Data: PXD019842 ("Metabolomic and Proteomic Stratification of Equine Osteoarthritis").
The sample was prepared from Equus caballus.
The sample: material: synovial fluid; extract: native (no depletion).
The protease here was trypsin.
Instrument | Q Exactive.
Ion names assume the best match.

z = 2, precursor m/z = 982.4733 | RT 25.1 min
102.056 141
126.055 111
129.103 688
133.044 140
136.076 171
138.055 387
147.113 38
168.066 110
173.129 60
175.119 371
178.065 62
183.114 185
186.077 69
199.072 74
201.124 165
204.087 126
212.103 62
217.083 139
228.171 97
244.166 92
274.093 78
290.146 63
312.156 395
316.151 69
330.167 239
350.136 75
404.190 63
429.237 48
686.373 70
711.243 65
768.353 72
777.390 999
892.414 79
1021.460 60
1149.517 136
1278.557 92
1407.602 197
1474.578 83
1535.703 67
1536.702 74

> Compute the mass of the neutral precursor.
1962.932 Da, where the mass equals 2 times (m/z − 1.00728).

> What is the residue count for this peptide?
16 residues long.

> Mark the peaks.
[(175.119, "y1 +R"), (290.146, "y2 +D"), (404.190, "y3 +N"), (777.390, "y6 +PYL"), (892.414, "y7 +D"), (1021.460, "y8 +E"), (1149.517, "y9 +Q"), (1278.557, "y10 +E"), (1407.602, "y11 +E"), (1535.703, "y12 +K"), (768.353, "y12²⁺"), (201.124, "b2 +IS"), (330.167, "b3 +E"), (429.237, "b4 +V"), (686.373, "b6 +KE"), (183.114, "b2-H2O"), (312.156, "b3-H2O"), (173.129, "a2"), (199.072, "int(SE-H2O)"), (217.083, "int(SE)"), (228.171, "int(VK)"), (316.151, "int(SEV)"), (102.056, "immonium E"), (136.076, "immonium Y"), (1536.702, "y12 M+1")]

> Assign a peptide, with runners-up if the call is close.
ISEVKEEQEDPYLNDR 99%

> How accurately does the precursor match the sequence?
With a calculated m/z of 982.4658, the error comes to +7.6 ppm.

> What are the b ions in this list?
b2, b3, b4 and b6.